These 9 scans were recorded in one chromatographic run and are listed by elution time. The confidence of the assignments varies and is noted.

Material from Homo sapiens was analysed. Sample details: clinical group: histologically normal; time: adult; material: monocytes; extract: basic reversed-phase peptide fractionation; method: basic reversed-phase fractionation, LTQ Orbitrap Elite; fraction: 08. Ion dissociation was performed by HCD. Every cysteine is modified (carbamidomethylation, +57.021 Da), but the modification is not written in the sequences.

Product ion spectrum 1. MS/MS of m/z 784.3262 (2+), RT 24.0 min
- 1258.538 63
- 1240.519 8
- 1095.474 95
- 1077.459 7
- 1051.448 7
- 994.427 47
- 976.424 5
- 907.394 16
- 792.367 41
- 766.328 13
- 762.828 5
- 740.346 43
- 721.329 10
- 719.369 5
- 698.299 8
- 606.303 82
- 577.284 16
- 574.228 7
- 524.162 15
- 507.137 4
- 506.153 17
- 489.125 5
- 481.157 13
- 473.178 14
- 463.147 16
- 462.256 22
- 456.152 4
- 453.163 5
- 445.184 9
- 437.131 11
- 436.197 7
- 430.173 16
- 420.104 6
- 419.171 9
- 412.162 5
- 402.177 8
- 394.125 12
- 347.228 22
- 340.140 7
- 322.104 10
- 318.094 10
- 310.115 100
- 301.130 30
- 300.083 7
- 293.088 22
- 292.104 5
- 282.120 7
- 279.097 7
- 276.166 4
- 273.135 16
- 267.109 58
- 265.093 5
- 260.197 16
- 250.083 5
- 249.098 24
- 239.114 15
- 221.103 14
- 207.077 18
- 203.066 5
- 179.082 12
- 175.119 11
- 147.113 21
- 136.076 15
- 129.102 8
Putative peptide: (carb)-EHYTSDADGLCTR, 0.99
PTMs: carbamylation on the N-terminus | Intensity explained: 55% | Bond coverage: 11 of 12 | Protein's organism: Homo sapiens | Order not shown by the fragments: G9-L10
Assignments: imm. Y = 136.076 | y1 = 175.119 | int SD = 203.066 | int HY-CO = 273.135 | y2 = 276.166 | a2 = 282.120 | b2-H2O = 292.104 | int HY = 301.130 | b2 = 310.115 | int HYT = 402.177 | y3-NH3 = 419.171 | y3 = 436.197 | a3 = 445.184 | b3 = 473.178 | b4 = 574.228 | y5 = 606.303 | y12++ = 698.299 | y6 = 721.329 | y7 = 792.367 | y8 = 907.394 | y9-H2O = 976.424 | y9 = 994.427 | y10-H2O = 1077.459 | y10 = 1095.474 | y11-H2O = 1240.519 | y11 = 1258.538

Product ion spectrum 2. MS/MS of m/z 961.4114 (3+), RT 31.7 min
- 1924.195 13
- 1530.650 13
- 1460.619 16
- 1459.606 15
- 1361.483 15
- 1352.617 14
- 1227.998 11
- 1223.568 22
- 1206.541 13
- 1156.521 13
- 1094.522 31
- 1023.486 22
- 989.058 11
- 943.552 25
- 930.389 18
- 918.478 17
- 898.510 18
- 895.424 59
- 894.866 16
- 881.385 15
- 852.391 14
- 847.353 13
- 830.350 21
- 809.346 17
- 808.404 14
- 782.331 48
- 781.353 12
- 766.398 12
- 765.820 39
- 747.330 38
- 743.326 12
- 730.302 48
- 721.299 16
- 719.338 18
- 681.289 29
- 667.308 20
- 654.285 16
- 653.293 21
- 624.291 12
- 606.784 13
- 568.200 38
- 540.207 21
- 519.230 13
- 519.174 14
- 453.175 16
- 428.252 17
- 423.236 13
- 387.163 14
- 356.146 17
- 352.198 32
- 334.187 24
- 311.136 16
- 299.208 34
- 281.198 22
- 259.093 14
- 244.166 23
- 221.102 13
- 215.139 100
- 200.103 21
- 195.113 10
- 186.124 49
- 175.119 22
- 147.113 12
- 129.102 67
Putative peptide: GKLEGADHSCTMGDAEEAQIDDEAHPV, 0.99
PTMs: only the fixed ones | Intensity explained: 57% | Bond coverage: 16 of 26 | Protein's organism: Homo sapiens | Order not shown by the fragments: G1-K2, G5-H8, C10-T11, M12-D14, Q19-I20, D22-E23, P26-V27
Assignments: b2 = 186.124 | int AQ = 200.103 | y2 = 215.139 | int EE = 259.093 | b3-H2O = 281.198 | b3 = 299.208 | y3-H2O = 334.187 | y3 = 352.198 | y4 = 423.236 | b4 = 428.252 | int DEAH = 453.175 | b10-H2O++ = 519.230 | y6 = 667.308 | b14-H2O++ = 721.299 | b14++ = 730.302 | b15++ = 765.820 | y7 = 782.331 | b8 = 808.404 | b16++ = 830.350 | b17++ = 894.866 | b9 = 895.424 | b18++ = 930.389 | y9 = 1023.486 | y10 = 1094.522 | b11 = 1156.521 | y11-NH3 = 1206.541 | y11 = 1223.568 | y23++ = 1227.998 | y12 = 1352.617 | b14 = 1459.606 | b14 isotope = 1460.619 | b15 = 1530.650

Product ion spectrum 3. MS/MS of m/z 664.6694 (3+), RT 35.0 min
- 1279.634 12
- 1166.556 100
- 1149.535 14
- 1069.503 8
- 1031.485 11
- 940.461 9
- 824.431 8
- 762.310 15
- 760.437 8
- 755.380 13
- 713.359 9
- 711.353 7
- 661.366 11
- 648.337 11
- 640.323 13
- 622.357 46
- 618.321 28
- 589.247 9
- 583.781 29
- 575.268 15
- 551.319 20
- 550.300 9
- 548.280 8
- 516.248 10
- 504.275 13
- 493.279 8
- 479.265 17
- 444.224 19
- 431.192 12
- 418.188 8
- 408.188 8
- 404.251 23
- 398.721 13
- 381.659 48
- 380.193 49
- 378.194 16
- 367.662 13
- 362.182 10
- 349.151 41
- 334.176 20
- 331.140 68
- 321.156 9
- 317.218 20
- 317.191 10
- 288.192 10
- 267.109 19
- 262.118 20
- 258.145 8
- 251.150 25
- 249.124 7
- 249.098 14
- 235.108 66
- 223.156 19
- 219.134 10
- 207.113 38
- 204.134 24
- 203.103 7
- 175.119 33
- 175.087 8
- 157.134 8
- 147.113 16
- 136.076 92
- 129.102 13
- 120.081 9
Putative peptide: YAVLEHLPEANHNSLER, 0.99
PTMs: none | Intensity explained: 52% | Bond coverage: 10 of 16 | Protein's organism: Homo sapiens | Order not shown by the fragments: Y1-A2, L4-H6, A10-N11, S14-E16
Assignments: imm. Y = 136.076 | y1 = 175.119 | a2 = 207.113 | int HL-CO = 223.156 | b2 = 235.108 | int EH-H2O = 249.098 | int HL = 251.150 | int EH = 267.109 | b3 = 334.176 | int LEH-H2O = 362.182 | y6++ = 378.194 | int LEH = 380.193 | int LEHL = 493.279 | y4 = 504.275 | y10-NH3++ = 575.268 | y10++ = 583.781 | y5 = 618.321 | y11++ = 640.323 | b6 = 713.359 | y6 = 755.380 | y8 = 940.461 | y9 = 1069.503 | y10-NH3 = 1149.535 | y10 = 1166.556 | y11 = 1279.634

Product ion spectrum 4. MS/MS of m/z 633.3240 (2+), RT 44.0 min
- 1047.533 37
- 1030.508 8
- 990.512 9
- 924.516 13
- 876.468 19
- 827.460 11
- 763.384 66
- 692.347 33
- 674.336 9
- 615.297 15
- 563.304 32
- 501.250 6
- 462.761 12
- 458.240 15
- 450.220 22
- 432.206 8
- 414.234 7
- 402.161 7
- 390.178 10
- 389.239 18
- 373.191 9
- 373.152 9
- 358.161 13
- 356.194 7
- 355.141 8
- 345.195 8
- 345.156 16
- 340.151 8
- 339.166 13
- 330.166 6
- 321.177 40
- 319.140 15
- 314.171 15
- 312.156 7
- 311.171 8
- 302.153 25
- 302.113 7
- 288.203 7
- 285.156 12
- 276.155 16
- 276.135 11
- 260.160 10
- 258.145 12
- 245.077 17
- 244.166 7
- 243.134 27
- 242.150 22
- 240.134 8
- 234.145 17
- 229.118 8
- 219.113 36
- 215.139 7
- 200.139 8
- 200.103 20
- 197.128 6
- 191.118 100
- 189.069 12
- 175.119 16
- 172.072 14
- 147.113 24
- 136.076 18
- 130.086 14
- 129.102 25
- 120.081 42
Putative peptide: AFGNLAELESSK, 0.99
PTMs: none | Intensity explained: 63% | Bond coverage: 10 of 11 | Protein's organism: Homo sapiens | Order not shown by the fragments: A1-F2
Assignments: imm. F = 120.081 | y1-H2O = 129.102 | y1-NH3 = 130.086 | y1 = 147.113 | int GN = 172.072 | a2 = 191.118 | int EL-CO = 215.139 | b2 = 219.113 | y2 = 234.145 | int EL = 243.134 | b3 = 276.135 | int GNL = 285.156 | int LES-H2O = 312.156 | int LAE = 314.171 | int FGN = 319.140 | y3 = 321.177 | int LES = 330.166 | int GNLA = 356.194 | b4-NH3 = 373.152 | y7-H2O++ = 373.191 | b4 = 390.178 | y4-H2O = 432.206 | y4 = 450.220 | y5 = 563.304 | y6-H2O = 674.336 | y6 = 692.347 | y7 = 763.384 | y8 = 876.468 | y9 = 990.512 | y10-NH3 = 1030.508 | y10 = 1047.533

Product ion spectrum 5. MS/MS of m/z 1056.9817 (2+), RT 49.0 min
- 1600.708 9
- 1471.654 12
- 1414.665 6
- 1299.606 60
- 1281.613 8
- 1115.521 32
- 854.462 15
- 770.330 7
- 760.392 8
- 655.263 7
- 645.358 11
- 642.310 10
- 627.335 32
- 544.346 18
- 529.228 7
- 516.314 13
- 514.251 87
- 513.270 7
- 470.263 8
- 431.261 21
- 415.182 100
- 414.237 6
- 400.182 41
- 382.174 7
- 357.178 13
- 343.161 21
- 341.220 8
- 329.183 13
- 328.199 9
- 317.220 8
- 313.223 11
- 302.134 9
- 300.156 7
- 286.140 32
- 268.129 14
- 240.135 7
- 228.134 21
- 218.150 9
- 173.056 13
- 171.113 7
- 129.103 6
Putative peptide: (carb)-ELGGLEGDPSPEEDEGIQKA, 0.99
PTMs: carbamylation on the N-terminus | Intensity explained: 63% | Bond coverage: 11 of 19 | Protein's organism: Homo sapiens | Order not shown by the fragments: G7-D8, P9-S10, P11-D14, G16-Q18, K19-A20
Assignments: int LG = 171.113 | b1 = 173.056 | y2 = 218.150 | int LGG = 228.134 | b2-H2O = 268.129 | b2 = 286.140 | int GLE = 300.156 | y3-H2O = 328.199 | y3-NH3 = 329.183 | int LGGL = 341.220 | b3 = 343.161 | int GGLE = 357.178 | b4-H2O = 382.174 | b4 = 400.182 | int LEGD = 415.182 | b5 = 513.270 | y5 = 516.314 | b6 = 642.310 | y6 = 645.358 | y10 = 1115.521 | y12 = 1299.606 | y14 = 1471.654 | y15 = 1600.708

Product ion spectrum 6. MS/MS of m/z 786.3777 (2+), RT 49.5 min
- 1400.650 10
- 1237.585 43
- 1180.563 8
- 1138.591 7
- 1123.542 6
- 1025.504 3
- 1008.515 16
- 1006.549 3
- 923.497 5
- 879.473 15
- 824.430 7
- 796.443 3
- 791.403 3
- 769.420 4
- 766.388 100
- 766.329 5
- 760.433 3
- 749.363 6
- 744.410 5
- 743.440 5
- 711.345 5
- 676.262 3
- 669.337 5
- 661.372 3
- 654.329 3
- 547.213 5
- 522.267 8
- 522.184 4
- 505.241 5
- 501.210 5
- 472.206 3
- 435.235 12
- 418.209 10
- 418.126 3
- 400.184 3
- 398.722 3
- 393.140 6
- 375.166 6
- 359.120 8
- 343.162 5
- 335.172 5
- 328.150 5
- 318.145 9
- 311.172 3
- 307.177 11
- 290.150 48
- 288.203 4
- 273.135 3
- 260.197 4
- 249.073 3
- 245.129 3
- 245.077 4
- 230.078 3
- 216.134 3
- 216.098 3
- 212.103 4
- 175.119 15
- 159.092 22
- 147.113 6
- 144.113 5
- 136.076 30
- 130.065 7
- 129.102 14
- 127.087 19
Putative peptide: (carb)-KYGGDEIPFSPYR, 0.99
PTMs: carbamylation on the N-terminus | Intensity explained: 60% | Bond coverage: 11 of 12 | Protein's organism: Homo sapiens | Order not shown by the fragments: P11-Y12
Assignments: imm. Y = 136.076 | a1 = 144.113 | y1 = 175.119 | int GGD = 230.078 | int DE = 245.077 | int PF = 245.129 | a2 = 307.177 | b2-NH3 = 318.145 | b2 = 335.172 | int GGDE = 359.120 | b3-NH3 = 375.166 | int YGGD = 393.140 | y3-NH3 = 418.209 | y3 = 435.235 | y4-NH3 = 505.241 | y4 = 522.267 | b5-NH3 = 547.213 | y5 = 669.337 | b6-NH3 = 676.262 | y6-NH3 = 749.363 | y6 = 766.388 | y7 = 879.473 | y8 = 1008.515 | y9 = 1123.542 | y10 = 1180.563 | y11 = 1237.585 | y12 = 1400.650

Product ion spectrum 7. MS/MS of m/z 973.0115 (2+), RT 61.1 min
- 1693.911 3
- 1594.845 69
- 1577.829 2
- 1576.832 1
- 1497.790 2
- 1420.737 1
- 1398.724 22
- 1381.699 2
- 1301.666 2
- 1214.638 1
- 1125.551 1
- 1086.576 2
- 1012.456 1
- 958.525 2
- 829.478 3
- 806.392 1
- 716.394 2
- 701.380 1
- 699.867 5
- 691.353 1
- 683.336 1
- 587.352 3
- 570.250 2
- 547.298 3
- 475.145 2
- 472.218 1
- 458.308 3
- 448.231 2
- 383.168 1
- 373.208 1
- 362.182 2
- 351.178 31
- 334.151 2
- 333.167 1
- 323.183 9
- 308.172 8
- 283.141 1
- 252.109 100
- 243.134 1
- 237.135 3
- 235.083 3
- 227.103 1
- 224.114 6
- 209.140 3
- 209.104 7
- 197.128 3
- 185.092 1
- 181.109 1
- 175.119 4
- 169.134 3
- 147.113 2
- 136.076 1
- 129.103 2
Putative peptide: (carb)-AHVPVPSQQEIEEALVR, 0.99
PTMs: carbamylation on the N-terminus | Intensity explained: 88% | Bond coverage: 13 of 16 | Protein's organism: Homo sapiens | Order not shown by the fragments: A1-H2, A14-V16
Assignments: int VP-CO = 169.134 | y1 = 175.119 | int PS = 185.092 | int VP = 197.128 | int HV-CO = 209.140 | a2 = 224.114 | int HV = 237.135 | int EI = 243.134 | b2 = 252.109 | a3 = 323.183 | b3-H2O = 333.167 | b3 = 351.178 | b4 = 448.231 | y4 = 458.308 | b5 = 547.298 | int PSQQE = 570.250 | y5 = 587.352 | int PSQQEI = 683.336 | y12-NH3++ = 691.353 | y12++ = 699.867 | y6 = 716.394 | y7 = 829.478 | y8 = 958.525 | y9 = 1086.576 | y10 = 1214.638 | y11 = 1301.666 | y12-NH3 = 1381.699 | y12 = 1398.724 | y13 = 1497.790 | y14-H2O = 1576.832 | y14-NH3 = 1577.829 | y14 = 1594.845 | y15 = 1693.911

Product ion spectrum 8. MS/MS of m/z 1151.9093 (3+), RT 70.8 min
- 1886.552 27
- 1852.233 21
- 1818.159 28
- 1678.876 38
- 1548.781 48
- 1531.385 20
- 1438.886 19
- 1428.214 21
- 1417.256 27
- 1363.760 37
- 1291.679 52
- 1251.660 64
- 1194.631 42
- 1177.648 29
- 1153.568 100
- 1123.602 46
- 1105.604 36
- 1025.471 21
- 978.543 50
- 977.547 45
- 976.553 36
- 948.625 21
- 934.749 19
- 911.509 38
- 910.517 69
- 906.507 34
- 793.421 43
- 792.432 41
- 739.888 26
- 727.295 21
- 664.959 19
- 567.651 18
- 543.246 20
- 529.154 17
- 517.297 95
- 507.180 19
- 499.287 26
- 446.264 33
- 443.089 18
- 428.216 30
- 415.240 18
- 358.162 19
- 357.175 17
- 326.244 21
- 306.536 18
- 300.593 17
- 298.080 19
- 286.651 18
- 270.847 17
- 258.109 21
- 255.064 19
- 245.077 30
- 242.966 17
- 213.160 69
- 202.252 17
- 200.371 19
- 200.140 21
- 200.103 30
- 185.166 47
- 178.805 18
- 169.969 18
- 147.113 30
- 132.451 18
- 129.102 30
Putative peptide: VLLQANRDPDAGIDEAQVEQDAQALFQ(deam)AGELK, 0.50; or VLLQANRDPDAGIDEAQVEQDAQ(deam)ALFQAGELK, 0.40
The fragments leave the site open.
Protein's organism: Homo sapiens
Assignments (top candidate): y1-H2O = 129.102 | y1 = 147.113 | a2 = 185.166 | b2 = 213.160 | int Q(deam)AG = 258.109 | b3 = 326.244 | int IDE = 358.162 | int EAQV = 428.216 | y4 = 446.264 | y5-H2O = 499.287 | y5 = 517.297 | b14++ = 739.888 | y7 = 793.421 | y8 = 906.507 | b8 = 910.517 | y9 = 977.547 | y9 isotope = 978.543 | y10 = 1105.604 | y12 = 1291.679 | b13 = 1363.760 | y14 = 1548.781 | b16 = 1678.876

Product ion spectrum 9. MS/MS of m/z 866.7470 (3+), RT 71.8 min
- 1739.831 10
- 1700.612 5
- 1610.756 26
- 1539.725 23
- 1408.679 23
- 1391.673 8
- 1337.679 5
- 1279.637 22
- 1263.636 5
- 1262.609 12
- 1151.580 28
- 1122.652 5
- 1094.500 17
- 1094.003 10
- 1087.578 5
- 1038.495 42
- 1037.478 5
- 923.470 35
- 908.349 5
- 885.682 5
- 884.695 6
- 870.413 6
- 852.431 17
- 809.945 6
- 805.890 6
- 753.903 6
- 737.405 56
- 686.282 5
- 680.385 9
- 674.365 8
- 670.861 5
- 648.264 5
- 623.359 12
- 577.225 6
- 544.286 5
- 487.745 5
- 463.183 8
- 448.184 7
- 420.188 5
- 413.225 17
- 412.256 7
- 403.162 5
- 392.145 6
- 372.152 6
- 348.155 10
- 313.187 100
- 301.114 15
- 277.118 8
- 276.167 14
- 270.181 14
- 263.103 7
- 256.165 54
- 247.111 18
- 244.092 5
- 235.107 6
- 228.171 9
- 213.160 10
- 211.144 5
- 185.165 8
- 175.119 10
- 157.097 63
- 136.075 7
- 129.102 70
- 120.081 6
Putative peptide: (carb)-IVGVGGADFEAMEQLDADGGPLHTR, 0.99
PTMs: carbamylation on the N-terminus | Intensity explained: 80% | Bond coverage: 19 of 24 | Protein's organism: Homo sapiens | Order not shown by the fragments: G5-F9, P21-L22
Assignments: imm. F = 120.081 | a1 = 129.102 | b1 = 157.097 | y1 = 175.119 | int PL = 211.144 | a2 = 228.171 | int DF-CO = 235.107 | int GAD = 244.092 | b2 = 256.165 | int DF = 263.103 | y2 = 276.167 | int FE = 277.118 | int GGAD = 301.114 | b3 = 313.187 | int FEA = 348.155 | int DFE = 392.145 | b4 = 412.256 | y3 = 413.225 | int ADFE = 463.183 | y5 = 623.359 | y6 = 680.385 | y7 = 737.405 | y15++ = 805.890 | y8 = 852.431 | y16++ = 870.413 | y9 = 923.470 | y10 = 1038.495 | y21++ = 1094.003 | y21++ isotope = 1094.500 | y11 = 1151.580 | y12-NH3 = 1262.609 | y12 = 1279.637 | y13 = 1408.679 | y14 = 1539.725 | y15 = 1610.756